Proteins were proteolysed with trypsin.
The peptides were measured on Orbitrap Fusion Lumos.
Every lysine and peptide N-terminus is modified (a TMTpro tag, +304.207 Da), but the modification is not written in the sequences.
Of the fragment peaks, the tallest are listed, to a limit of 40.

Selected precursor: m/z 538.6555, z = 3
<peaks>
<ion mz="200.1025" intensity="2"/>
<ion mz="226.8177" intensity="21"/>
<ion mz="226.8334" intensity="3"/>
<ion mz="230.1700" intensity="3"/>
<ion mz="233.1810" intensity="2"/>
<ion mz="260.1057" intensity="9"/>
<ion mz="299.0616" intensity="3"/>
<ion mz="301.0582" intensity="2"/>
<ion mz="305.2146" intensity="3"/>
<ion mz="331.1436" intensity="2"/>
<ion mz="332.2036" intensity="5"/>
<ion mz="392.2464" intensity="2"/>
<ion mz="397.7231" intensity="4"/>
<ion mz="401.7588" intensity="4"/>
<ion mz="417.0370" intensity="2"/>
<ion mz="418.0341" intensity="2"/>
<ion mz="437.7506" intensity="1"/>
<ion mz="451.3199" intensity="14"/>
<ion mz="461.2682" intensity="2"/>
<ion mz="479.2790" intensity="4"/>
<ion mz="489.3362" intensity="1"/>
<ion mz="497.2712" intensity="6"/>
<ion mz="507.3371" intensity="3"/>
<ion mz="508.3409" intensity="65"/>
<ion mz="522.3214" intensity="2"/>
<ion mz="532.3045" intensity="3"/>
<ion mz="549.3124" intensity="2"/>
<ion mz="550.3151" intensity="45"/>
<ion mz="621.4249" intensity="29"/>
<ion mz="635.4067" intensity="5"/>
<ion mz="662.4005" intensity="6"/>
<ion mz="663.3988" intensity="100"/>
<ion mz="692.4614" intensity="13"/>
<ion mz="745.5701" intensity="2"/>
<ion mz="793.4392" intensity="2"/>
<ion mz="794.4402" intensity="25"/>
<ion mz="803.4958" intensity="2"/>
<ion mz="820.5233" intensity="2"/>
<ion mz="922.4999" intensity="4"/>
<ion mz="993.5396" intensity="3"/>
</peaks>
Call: SSALMQALGK
Reliability: confident
Molecular formula: C58[13C]14H126N14[15N]4O20S
Calculated monoisotopic mass: 1612.9468 Da
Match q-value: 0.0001
Observed mass: 1612.945 Da
Fragment annotation: b4 = 663.40, y2 = 508.34, b3 = 550.32, y3 = 621.42, b5 = 794.44, y1 = 451.32, y4 = 692.46, internal MQ = 260.11, a4 = 635.41, b6 = 922.50, b2 = 479.28, b7 = 993.54, b3-H2O = 532.30, cleaved tag = 305.21, y5-NH3 = 803.50, y5 = 820.52, a3 = 522.32, b2-H2O = 461.27, internal QA = 200.10, b1 = 392.25, internal MQA = 331.14